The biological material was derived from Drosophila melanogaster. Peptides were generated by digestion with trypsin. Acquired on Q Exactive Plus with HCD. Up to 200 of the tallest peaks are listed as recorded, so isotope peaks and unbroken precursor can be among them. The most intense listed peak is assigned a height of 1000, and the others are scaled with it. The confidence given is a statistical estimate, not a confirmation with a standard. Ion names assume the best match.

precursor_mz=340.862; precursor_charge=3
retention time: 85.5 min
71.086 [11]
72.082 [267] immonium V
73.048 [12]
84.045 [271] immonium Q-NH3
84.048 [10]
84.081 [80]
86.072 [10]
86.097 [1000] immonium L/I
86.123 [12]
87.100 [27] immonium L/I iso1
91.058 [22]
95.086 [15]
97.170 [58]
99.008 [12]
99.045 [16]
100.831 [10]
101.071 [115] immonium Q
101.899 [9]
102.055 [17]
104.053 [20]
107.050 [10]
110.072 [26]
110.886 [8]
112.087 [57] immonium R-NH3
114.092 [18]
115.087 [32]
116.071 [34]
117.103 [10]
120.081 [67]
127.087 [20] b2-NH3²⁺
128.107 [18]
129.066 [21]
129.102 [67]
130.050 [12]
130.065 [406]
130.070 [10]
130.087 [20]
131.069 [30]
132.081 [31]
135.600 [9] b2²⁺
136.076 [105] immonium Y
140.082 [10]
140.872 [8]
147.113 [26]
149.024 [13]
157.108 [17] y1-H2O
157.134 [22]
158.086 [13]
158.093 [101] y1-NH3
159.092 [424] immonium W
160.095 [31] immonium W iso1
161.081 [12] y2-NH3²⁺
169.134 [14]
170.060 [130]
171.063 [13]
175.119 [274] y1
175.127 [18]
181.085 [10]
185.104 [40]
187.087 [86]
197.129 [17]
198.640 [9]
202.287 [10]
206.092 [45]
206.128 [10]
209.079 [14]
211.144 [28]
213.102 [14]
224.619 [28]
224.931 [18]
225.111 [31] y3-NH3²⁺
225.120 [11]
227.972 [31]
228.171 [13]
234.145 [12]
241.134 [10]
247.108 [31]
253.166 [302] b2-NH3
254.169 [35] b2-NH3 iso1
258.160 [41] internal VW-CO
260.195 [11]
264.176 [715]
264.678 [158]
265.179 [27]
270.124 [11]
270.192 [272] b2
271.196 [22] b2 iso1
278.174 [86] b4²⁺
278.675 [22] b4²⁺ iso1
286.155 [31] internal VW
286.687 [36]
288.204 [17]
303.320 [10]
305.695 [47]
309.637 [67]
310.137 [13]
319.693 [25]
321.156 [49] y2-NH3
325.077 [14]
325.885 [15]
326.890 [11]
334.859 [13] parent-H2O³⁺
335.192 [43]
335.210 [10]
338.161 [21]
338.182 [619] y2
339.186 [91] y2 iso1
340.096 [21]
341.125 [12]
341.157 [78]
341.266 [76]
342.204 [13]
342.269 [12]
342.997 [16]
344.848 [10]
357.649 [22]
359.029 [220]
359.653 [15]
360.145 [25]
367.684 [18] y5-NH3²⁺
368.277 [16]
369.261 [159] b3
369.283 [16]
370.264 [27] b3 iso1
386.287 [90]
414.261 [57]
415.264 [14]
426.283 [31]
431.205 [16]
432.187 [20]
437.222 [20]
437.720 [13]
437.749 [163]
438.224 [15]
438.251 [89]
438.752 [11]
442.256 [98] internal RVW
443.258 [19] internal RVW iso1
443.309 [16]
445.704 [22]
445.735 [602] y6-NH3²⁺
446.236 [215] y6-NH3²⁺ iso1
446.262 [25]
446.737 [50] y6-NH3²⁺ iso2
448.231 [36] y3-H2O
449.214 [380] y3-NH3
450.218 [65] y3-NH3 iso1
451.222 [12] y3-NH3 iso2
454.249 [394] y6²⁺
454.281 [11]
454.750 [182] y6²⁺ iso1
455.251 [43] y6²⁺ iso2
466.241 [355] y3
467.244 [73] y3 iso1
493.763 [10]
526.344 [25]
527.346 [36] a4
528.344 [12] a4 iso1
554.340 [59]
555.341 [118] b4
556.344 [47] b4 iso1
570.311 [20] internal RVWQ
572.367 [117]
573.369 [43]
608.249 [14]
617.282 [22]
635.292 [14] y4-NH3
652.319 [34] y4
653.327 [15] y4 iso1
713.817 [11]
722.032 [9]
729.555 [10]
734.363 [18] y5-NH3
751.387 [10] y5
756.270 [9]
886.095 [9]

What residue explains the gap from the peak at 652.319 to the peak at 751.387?
The two peaks differ by 99.068; this matches valine (V), residue mass 99.068.

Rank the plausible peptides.
1. IRVWQYR	firm, 99%